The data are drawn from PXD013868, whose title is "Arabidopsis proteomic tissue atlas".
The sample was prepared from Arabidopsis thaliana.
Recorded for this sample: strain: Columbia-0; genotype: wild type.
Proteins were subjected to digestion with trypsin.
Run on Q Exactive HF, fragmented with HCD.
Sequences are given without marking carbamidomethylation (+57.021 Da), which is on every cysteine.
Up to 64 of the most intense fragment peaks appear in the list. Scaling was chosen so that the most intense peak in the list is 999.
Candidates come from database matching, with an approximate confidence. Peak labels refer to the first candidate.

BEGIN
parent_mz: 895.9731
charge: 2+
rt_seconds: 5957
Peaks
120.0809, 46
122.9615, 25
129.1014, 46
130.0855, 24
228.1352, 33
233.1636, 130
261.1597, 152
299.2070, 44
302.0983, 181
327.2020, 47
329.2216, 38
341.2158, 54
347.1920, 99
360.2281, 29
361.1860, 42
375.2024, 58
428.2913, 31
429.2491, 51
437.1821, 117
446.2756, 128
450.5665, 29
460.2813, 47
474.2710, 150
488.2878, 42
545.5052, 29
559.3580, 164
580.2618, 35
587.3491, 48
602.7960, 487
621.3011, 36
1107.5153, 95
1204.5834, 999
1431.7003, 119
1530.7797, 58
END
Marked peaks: 1204.5834 (y10), 602.7960 (y10(2+)), 1431.7003 (y13 +GGL), 1530.7797 (y14 +V), 261.1597 (b2 +IF), 360.2281 (b3 +V), 474.2710 (b5 +GG), 587.3491 (b6 +L), 233.1636 (a2), 446.2756 (a5), 559.3580 (a6), 228.1352 (int. GGL), 327.2020 (int. VGGL), 361.1860 (int. FVGG), 120.0809 (imm. F)
Proposed peptide: IFVGGLPPTLTDEEFR, 90%
Modifications: none
Chemical formula: C83H127N19O25
Calculated monoisotopic mass: 1789.9251 Da
Precursor mass error: +3.7 ppm
Explained intensity: 71%
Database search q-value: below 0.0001
Stretches of unproven order: I1-F2, P7-R16